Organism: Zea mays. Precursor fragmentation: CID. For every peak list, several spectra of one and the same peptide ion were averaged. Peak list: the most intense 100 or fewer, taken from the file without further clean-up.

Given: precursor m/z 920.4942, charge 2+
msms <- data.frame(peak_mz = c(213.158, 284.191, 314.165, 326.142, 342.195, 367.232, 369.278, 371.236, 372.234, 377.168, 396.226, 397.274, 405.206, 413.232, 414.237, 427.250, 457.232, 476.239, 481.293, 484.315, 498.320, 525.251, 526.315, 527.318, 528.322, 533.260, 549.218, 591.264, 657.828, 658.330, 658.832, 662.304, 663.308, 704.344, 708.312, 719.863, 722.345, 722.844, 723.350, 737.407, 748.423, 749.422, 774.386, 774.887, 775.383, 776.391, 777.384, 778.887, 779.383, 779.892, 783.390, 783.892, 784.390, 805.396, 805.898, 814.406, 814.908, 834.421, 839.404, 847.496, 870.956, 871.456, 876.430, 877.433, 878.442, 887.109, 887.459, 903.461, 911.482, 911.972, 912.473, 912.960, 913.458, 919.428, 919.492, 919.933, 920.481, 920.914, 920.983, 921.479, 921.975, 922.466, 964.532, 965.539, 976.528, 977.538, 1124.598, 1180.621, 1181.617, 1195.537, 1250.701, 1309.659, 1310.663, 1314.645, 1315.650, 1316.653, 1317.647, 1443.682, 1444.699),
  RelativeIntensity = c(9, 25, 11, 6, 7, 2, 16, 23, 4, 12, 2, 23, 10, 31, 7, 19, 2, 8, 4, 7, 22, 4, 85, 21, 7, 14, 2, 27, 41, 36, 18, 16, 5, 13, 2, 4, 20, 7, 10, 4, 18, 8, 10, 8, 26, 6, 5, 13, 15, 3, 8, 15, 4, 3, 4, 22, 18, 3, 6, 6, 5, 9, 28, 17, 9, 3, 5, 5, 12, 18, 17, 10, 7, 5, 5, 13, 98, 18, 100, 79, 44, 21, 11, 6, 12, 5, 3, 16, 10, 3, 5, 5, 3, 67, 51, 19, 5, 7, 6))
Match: VLALEPNNLTALDVSDR 0.99
Modifications: none
Molecular formula: C79H134N22O28
Explained intensity: 76%
Matched peaks: 920.98: precursor++ 13C, 920.48: precursor++, 526.32: b5, 921.48: precursor++ 13C2, 1314.65: y12, 1315.65: y12 13C, 921.98: precursor++ 13C3, 657.83: y12++, 658.33: y12++ 13C, 876.43: y8, 591.26: y5, 775.38: y7, 284.19: b3, 397.27: b4, 498.32: a5, 814.41: y15++, 527.32: b5 13C, 722.35: y13++, 1316.65: y12 13C2, 427.25: int(LALE), 814.91: y15++ 13C, 911.97: precursor-NH3++, 658.83: y12++ 13C2, 912.47: precursor-NH3++ 13C, 877.43: y8 13C, 369.28: a4, 779.38: y14++ 13C, 704.34: y6, 778.89: y14++, 911.48: precursor-H2O++, 377.17: y3, 314.17: int(ALE), 964.53: b9, 912.96: precursor-NH3++ 13C2, 723.35: y13++ 13C2, 878.44: y8 13C2, 213.16: b2, 871.46: y16++ 13C, 476.24: y4, 913.46: precursor-NH3++ 13C3, 1443.68: y13, 722.84: y13++ 13C, 528.32: b5 13C2, 965.54: b9 13C, 326.14: int(PNN), 776.39: y7 13C, 1444.70: y13 13C, 777.38: y7 13C2, 1317.65: y12 13C3, 870.96: y16++, 737.41: b7, 805.90: y15-NH3++, 834.42: b8-NH3, 779.89: y14++ 13C2, 805.40: y15-H2O++